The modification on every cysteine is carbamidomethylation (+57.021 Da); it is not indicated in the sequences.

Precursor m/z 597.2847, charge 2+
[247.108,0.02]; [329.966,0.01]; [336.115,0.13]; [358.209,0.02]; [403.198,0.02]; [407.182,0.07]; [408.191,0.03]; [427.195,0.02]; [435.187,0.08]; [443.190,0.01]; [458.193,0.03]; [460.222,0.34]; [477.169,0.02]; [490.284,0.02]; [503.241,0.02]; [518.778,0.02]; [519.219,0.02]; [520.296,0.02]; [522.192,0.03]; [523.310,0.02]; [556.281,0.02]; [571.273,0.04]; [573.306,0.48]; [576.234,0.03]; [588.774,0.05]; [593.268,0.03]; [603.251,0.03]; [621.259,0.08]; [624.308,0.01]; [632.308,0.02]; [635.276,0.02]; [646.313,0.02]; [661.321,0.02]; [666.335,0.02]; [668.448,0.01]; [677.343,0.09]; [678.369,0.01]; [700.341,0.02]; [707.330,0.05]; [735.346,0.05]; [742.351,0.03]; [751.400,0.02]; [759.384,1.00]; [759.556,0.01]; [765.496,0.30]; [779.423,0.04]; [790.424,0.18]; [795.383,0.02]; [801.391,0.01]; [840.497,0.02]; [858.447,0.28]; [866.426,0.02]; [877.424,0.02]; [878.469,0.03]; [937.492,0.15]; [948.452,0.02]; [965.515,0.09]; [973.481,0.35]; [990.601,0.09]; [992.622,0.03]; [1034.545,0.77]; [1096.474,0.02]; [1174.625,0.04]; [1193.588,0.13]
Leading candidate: GYDVWLGNNR
How sure: 99%
Modified residues: none
Chemical formula: C53H76N16O16
Precursor error: -6.4 ppm
Bonds covered: 6 of 9
Stretches of unproven order: G1-Y2, N8-R10
Marked peaks: b3 336.115; y3 403.198; b4 435.187; y4-NH3 443.190; y4 460.222; y5-NH3 556.281; y5 573.306; prec-NH3(2+) 588.774; a5 593.268; b5-H2O 603.251; b5 621.259; y6-NH3 742.351; y6 759.384; y7 858.447; y8 973.481

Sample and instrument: The sample is from Periconia digitata. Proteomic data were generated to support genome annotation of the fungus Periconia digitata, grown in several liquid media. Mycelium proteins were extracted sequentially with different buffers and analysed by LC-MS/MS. Conditions of this sample: strain: Y3 (CNCM I-4278); material: mycelium. Protease used: trypsin. Recorded on timsTOF Pro.